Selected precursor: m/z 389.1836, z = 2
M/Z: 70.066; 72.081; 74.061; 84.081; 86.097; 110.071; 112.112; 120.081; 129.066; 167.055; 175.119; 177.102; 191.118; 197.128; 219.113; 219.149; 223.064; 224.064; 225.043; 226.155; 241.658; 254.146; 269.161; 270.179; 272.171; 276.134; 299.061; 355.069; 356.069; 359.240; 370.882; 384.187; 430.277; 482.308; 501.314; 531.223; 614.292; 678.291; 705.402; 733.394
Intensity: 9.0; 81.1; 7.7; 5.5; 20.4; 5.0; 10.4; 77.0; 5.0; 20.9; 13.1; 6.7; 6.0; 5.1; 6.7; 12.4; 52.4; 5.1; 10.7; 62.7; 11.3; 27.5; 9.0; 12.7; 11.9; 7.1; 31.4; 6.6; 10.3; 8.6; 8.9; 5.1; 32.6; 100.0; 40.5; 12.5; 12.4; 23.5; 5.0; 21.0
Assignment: no reliable match

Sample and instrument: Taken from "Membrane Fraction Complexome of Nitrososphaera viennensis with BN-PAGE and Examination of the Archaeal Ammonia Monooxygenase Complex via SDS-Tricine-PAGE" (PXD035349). Organism(s): Nitrososphaera viennensis EN76. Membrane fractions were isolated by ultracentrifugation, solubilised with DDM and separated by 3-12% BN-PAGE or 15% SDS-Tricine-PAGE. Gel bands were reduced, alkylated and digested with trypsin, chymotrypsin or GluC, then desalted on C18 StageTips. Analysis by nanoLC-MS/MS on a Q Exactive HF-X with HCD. Recorded for this sample: strain: EN76; material: membrane fraction; medium: freshwater medium with ammonium chloride and pyruvate; setting: continuous bioreactor culture; extract: n-dodecyl-beta-D-maltoside solubilised membrane proteins, gel bands. The sample was digested using trypsin. Fragment m/z values are singly charged equivalents where a charge could be assigned, and as recorded otherwise.